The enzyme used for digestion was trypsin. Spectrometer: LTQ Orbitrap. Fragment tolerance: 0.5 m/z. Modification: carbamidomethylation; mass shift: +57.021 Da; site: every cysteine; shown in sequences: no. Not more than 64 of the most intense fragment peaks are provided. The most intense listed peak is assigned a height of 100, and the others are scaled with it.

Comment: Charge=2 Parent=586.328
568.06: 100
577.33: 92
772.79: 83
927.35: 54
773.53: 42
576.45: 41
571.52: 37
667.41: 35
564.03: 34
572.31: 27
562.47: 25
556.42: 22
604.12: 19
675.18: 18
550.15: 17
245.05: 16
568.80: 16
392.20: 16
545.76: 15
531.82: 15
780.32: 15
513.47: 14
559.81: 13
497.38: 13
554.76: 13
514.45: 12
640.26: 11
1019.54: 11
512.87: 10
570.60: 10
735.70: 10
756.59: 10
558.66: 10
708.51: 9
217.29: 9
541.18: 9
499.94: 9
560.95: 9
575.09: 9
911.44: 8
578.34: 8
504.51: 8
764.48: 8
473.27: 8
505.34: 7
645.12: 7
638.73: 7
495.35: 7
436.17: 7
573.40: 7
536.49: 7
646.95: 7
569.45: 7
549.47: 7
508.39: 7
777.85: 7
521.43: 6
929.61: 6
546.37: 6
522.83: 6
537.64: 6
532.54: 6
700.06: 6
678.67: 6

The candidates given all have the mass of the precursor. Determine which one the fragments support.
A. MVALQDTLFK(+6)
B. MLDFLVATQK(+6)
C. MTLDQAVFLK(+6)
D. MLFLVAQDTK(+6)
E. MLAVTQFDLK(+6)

D, sequence MLFLVAQDTK(+6). b and y ions matched to peaks: 3 for A, 3 for B, 1 for C, 11 for D and 3 for E.

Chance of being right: 99%
Ion assignments:
497.38	y4
568.06	y5
667.41	y6
780.32	y7
927.35	y8
245.05	b2
392.20	b3
604.12	b5
675.18	b6
1019.54	b9
550.15	y5-H2O
577.33	p-H2O++